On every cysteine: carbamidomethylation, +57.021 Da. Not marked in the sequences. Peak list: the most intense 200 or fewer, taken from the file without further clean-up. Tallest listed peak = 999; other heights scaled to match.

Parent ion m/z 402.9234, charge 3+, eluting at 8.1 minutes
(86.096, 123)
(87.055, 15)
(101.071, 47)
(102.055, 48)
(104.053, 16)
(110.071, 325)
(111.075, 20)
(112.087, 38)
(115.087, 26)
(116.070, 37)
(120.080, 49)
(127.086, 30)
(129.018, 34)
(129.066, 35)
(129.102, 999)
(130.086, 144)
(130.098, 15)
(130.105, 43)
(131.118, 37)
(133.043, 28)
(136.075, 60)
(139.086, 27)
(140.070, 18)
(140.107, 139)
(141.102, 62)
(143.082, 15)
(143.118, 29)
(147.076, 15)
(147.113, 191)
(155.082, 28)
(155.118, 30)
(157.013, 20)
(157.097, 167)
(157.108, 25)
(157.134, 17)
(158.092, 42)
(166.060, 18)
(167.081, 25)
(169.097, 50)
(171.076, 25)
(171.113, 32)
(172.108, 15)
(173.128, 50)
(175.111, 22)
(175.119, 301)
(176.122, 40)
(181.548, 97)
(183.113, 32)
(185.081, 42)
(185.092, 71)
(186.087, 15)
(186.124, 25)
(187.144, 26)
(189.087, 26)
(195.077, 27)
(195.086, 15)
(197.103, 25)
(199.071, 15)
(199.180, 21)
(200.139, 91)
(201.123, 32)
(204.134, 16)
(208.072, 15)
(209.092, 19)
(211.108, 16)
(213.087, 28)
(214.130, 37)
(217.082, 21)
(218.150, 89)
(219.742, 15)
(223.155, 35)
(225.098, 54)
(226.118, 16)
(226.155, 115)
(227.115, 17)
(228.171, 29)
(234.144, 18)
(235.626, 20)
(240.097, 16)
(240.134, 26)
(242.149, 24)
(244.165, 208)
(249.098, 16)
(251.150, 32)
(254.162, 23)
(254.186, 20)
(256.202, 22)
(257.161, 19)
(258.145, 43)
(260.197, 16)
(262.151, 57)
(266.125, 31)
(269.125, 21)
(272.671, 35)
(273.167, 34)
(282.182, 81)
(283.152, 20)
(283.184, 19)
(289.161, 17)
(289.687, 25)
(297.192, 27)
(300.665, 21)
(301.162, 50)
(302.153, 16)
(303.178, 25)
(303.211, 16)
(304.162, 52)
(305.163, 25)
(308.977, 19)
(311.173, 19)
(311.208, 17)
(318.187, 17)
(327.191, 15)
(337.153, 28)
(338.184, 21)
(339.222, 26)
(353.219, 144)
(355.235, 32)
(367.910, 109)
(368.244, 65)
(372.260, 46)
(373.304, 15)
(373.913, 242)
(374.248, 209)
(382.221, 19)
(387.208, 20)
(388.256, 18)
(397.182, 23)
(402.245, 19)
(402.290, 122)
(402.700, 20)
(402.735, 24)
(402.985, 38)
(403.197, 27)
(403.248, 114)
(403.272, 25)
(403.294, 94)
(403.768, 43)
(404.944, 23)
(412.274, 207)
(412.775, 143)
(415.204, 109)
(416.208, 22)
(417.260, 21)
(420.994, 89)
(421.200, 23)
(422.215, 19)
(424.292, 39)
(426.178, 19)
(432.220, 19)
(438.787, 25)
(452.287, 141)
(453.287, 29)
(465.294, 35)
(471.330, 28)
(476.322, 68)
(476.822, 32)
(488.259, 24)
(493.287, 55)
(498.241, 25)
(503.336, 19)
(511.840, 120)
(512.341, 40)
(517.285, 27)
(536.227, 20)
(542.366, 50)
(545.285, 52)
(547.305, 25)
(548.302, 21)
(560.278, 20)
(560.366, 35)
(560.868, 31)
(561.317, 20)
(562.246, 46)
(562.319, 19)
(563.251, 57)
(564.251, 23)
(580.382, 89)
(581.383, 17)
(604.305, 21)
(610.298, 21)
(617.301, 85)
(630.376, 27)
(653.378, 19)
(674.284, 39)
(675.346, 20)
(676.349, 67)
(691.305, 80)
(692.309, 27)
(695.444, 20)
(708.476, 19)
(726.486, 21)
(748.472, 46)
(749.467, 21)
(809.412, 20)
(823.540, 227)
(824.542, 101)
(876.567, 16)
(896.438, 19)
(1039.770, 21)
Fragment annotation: 129.102 = y1-H2O, 130.086 = y1-NH3, 130.105 = y1-H2O iso1, 147.113 = y1, 157.097 = a2, 167.081 = b2-H2O, 185.092 = b2, 226.155 = y2-H2O, 244.165 = y2, 297.192 = int(PAK), 353.219 = int(PK[Propionyl]A), 355.235 = y3-NH3, 372.260 = y3, 373.913 = y10(3+), 374.248 = y10(3+) iso1, 412.274 = y7(2+), 412.775 = y7(2+) iso1, 452.287 = int(PK[Propionyl]AV), 453.287 = int(PK[Propionyl]AV) iso1, 471.330 = y4, 476.322 = y8(2+), 476.822 = y8(2+) iso1, 511.840 = y9(2+), 512.341 = y9(2+) iso1, 542.366 = y5, 560.366 = y10(2+), 560.868 = y10(2+) iso1, 580.382 = int(PK[Propionyl]AVK), 581.383 = int(PK[Propionyl]AVK) iso1, 726.486 = y6, 823.540 = y7, 824.542 = y7 iso1
Matches:
* SPAKPK[Propionyl]AVKPK, high, 90%
Modifications: propionylation on K6
Molecular formula: C56H99N15O14
Calculated monoisotopic mass: 1205.7496 Da
Precursor mass error: -1.0 ppm
Intensity explained: 40%
Backbone bonds with an ion: 10 of 10
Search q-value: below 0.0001
From protein: Histone H1.5 (H1-5, P16401)
Protein positions: 189-199
Taxon: Homo sapiens
Order not fixed by the main ion series: none

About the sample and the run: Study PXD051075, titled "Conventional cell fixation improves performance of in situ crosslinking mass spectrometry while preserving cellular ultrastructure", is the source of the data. Species in the dataset: Escherichia coli and Homo sapiens. The protease here was trypsin. Precursors were fragmented using HCD; instrument: Orbitrap Eclipse.